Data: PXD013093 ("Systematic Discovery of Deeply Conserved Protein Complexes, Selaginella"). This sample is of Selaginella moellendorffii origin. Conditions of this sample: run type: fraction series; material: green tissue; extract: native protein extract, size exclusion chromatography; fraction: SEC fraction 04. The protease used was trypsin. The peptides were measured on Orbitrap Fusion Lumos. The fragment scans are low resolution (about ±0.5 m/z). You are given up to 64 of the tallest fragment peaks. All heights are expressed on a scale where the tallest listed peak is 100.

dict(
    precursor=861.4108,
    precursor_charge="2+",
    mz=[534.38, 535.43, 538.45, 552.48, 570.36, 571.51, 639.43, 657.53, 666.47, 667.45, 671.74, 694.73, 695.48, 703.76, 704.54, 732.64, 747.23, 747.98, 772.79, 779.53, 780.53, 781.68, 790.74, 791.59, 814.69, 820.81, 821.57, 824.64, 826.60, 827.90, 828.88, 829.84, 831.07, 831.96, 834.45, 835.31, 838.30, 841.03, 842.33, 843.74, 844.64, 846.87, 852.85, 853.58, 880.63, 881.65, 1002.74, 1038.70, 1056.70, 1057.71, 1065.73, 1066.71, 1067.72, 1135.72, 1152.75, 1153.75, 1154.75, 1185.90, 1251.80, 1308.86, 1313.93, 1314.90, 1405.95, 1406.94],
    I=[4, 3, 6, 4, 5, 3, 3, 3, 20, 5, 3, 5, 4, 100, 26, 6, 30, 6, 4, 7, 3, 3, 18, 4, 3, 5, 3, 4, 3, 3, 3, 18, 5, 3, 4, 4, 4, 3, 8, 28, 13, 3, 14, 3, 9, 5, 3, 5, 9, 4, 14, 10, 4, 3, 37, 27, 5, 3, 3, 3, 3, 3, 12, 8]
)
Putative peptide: AASSPGVSGQTIQESM(+15.99)R
Estimated probability: 99%
Close rivals: none
Modifications: oxidation on M16; Molecular formula: C68H116N22O28S; Monoisotopic mass: 1720.8050 Da; Error: +1.2 ppm; Matched intensity: 64%; Measured neutral mass: 1720.807 Da; Order taken from the database: G9-Q10, S15-R17
Peaks accounted for: 538.45 = y4, 666.47 = y5, 779.53 = y6, 880.63 = y7, 1065.73 = y9, 1152.75 = y10, 1251.80 = y11, 1308.86 = y12, 1405.95 = y13, 703.76 = y13++, 747.23 = y14++, 790.74 = y15++, 657.53 = b8, 1056.70 = b12, 1313.93 = b14, 1135.72 = y10-NH3, 552.48 = b7-H2O, 639.43 = b8-H2O, 824.64 = b10-H2O, 1038.70 = b12-H2O, 852.85 = precursor-H2O++, 667.45 = y5 iso1, 780.53 = y6 iso1, 881.65 = y7 iso1, 1057.71 = b12 iso1, 1066.71 = y9 iso1, 1153.75 = y10 iso1, 1314.90 = b14 iso1, 1406.94 = y13 iso1